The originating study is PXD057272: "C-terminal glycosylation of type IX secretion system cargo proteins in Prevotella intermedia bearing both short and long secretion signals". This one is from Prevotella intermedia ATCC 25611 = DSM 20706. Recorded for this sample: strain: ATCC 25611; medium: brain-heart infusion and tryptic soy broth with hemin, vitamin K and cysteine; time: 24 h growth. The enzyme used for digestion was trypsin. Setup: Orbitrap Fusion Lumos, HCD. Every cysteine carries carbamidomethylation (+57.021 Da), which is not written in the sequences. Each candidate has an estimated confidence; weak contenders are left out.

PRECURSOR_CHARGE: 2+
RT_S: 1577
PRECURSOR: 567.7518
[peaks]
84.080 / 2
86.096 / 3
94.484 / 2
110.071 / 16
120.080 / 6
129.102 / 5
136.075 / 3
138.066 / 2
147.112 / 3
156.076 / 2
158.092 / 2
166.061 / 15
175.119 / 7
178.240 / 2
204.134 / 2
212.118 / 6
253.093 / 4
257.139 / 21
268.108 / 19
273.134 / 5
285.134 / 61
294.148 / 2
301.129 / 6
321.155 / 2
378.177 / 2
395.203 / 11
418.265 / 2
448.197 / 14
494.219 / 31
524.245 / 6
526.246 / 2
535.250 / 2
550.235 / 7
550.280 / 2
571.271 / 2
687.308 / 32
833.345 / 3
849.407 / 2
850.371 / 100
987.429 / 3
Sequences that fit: {"FHYYEGYR": "99%"}
Formula: C55H67N13O14
Mass error: -3.5 ppm
Bond coverage: 6 of 7
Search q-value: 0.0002
Measured neutral mass: 1133.489 Da
Residues whose order the peaks leave open: G6-Y7
Identified fragments: 110.071 = H immonium, 120.080 = F immonium, 136.075 = Y immonium, 158.092 = y1-NH3, 175.119 = y1, 257.139 = a2, 273.134 = internal HY-CO, 285.134 = b2, 301.129 = internal HY, 321.155 = y2-NH3, 378.177 = y3-NH3, 395.203 = y3, 448.197 = b3, 494.219 = y7++, 524.245 = y4, 687.308 = y5, 833.345 = y6-NH3, 850.371 = y6, 987.429 = y7